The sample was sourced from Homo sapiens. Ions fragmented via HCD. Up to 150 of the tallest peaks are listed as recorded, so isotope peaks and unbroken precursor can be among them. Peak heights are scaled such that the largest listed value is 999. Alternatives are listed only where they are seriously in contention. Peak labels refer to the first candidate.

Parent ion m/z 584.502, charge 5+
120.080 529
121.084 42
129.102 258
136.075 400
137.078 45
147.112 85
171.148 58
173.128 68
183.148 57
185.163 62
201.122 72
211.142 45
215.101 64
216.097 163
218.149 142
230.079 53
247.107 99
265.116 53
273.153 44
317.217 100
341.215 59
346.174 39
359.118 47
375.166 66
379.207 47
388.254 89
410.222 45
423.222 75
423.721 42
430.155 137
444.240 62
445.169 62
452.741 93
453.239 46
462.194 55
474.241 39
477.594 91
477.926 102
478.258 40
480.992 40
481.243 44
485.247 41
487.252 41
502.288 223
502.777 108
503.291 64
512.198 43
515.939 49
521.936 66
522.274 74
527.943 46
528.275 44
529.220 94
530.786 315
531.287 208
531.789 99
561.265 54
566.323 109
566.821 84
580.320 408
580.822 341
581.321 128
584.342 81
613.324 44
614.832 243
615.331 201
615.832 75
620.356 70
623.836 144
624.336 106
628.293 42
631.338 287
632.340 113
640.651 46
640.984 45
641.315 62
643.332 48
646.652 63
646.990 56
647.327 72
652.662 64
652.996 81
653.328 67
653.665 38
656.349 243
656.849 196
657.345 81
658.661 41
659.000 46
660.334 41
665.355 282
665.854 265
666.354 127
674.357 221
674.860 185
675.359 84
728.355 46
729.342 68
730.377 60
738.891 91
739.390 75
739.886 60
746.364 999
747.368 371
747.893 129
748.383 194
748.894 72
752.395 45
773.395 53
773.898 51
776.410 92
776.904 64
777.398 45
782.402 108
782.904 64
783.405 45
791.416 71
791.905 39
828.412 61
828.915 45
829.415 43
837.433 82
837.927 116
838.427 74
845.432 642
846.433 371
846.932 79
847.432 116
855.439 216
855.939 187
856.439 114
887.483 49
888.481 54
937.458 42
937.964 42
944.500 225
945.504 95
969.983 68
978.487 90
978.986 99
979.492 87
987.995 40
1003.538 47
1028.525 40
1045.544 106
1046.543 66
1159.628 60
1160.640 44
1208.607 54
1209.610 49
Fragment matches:
ion	m/z
imm F	120.080
imm F iso1	121.084
y1-H2O	129.102
imm Y	136.075
imm Y iso1	137.078
y1	147.112
int(PI-CO)	183.148
y2-NH3	201.122
int(PI)	211.142
int(VD)	215.101
int(SQ)	216.097
y2	218.149
int(YT-H2O)	247.107
int(YT)	265.116
b3	273.153
y3	317.217
int(DEN)	359.118
b7(2+)	379.207
y4	388.254
y8(2+)	423.222
y8(2+) iso1	423.721
int(DENA)	430.155
b8(2+)	452.741
b8(2+) iso1	453.239
b10-NH3(2+)	522.274
b15(3+)	527.943
b15(3+) iso1	528.275
b10(2+)	530.786
b10(2+) iso1	531.287
b10(2+) iso2	531.789
b11(2+)	580.320
b11(2+) iso1	580.822
b11(2+) iso2	581.321
y6-H2O	613.324
b12-H2O(2+)	614.832
b12-H2O(2+) iso1	615.331
b12-H2O(2+) iso2	615.832
b12(2+)	623.836
b12(2+) iso1	624.336
y6	631.338
y6 iso1	632.340
b18(3+)	658.661
b18(3+) iso1	659.000
b13-H2O(2+)	665.355
b13-H2O(2+) iso1	665.854
b13-H2O(2+) iso2	666.354
b13(2+)	674.357
b13(2+) iso1	674.860
b13(2+) iso2	675.359
y7-H2O	728.355
y7-NH3	729.342
b14-H2O(2+)	738.891
b14-H2O(2+) iso1	739.390
b14-H2O(2+) iso2	739.886
y7	746.364
y7 iso1	747.368
b14(2+)	747.893
b15-H2O(2+)	782.402
b15-H2O(2+) iso1	782.904
b15-H2O(2+) iso2	783.405
b15(2+)	791.416
y8-NH3	828.412
y8-NH3 iso1	829.415
y8	845.432
y8 iso1	846.433
y8 iso2	847.432
b16(2+)	855.439
b16(2+) iso1	855.939
b16(2+) iso2	856.439
y9	944.500
y9 iso1	945.504
b18-H2O(2+)	978.487
b18-H2O(2+) iso1	978.986
b18-H2O(2+) iso2	979.492
b9	1003.538
y10-NH3	1028.525
y10	1045.544
y10 iso1	1046.543
b11	1159.628
b11 iso1	1160.640
y11	1208.607
y11 iso1	1209.610
First choice: SGKPIHHFVGVSTFSQYTVVDENAVAK with an M+1 precursor
Confidence in the match: 0.90
Modifications: none | Formula: C132H201N35O40 | Theoretical neutral mass: 2916.4770 Da | Cleavages seen: 20 of 26 | Protein: Alcohol dehydrogenase 1C (ADH1C, P00326) | Location: 134-160 | Measured neutral mass: 2917.474 Da (M+1 peak)